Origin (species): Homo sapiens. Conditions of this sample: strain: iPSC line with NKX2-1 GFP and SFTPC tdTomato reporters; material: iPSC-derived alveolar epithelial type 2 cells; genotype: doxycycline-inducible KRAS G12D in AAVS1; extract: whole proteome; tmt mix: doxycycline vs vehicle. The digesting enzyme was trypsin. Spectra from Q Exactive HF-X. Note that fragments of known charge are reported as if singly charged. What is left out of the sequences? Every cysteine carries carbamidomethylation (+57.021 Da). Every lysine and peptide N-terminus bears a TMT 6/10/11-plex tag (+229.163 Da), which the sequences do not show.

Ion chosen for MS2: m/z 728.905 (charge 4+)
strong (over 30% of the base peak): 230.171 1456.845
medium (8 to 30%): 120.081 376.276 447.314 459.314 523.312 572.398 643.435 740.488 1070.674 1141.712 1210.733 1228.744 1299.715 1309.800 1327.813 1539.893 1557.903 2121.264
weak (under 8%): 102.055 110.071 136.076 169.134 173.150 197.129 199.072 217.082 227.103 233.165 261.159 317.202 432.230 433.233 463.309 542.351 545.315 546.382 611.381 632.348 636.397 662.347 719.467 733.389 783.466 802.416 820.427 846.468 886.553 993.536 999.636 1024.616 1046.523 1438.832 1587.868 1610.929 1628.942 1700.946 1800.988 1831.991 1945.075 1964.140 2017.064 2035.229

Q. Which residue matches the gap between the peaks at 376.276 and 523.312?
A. Subtraction gives 147.036, which matches the residue mass of methionine (M) with oxidation (147.035).

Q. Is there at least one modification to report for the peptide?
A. Yes. To report: oxidation on M20.

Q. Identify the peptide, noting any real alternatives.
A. KNGQLAASVETAGDSELFLM[+15.9949]K - 99%

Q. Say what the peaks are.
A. 102.055 (imm E), 120.081 (imm F), 199.072 (internal SE-H2O), 217.082 (internal SE), 230.171 (intact tag), 233.165 (internal LF-CO), 261.159 (internal LF), 376.276 (y1), 459.314 (y2-CH4SO), 523.312 (y2), 572.398 (y3-CH4SO), 636.397 (y3), 719.467 (y4-CH4SO), 740.488 (b3-H2O), 783.466 (y4), 886.553 (b4), 999.636 (b5), 1070.674 (b6), 1141.712 (b7), 1210.733 (b8-H2O), 1228.744 (b8), 1309.800 (b9-H2O), 1327.813 (b9), 1438.832 (b10-H2O), 1456.845 (b10), 1539.893 (b11-H2O), 1557.903 (b11), 1610.929 (b12-H2O), 1628.942 (b12), 1800.988 (b14), 2017.064 (b16)